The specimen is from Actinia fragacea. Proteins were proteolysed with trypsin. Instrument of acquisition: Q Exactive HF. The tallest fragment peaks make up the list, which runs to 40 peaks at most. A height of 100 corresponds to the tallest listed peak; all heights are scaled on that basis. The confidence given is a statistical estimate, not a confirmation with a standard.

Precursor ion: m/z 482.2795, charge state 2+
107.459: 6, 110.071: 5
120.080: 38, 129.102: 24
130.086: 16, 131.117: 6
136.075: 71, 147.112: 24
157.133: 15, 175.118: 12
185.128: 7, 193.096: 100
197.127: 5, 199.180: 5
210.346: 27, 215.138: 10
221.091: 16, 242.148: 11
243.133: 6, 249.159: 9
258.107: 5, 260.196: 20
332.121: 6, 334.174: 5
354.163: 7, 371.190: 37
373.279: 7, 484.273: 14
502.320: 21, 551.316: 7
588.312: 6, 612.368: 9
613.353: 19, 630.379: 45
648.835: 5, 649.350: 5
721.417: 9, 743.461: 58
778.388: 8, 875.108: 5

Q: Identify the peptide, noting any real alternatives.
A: GYIQEILK (99%)

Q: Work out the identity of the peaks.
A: {"y1-H2O": 129.102, "y1-NH3": 130.086, "Imm-Y": 136.075, "y1": 147.112, "a2": 193.096, "internal EI-CO": 215.138, "b2": 221.091, "internal IQ": 242.148, "internal EI": 243.133, "internal QE": 258.107, "y2": 260.196, "b3": 334.174, "internal IQE": 371.190, "y3": 373.279, "internal IQEI": 484.273, "y4": 502.320, "y5-H2O": 612.368, "y5-NH3": 613.353, "y5": 630.379, "y6": 743.461}

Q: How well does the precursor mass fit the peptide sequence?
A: The m/z should be 482.2791 in theory, so the error is +0.8 ppm.

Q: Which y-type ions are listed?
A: y1, y2, y3, y4, y5 and y6.

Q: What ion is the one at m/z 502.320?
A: The signal at m/z 502.320 is annotated y4: the last 4 residues (EILK), charge 1+.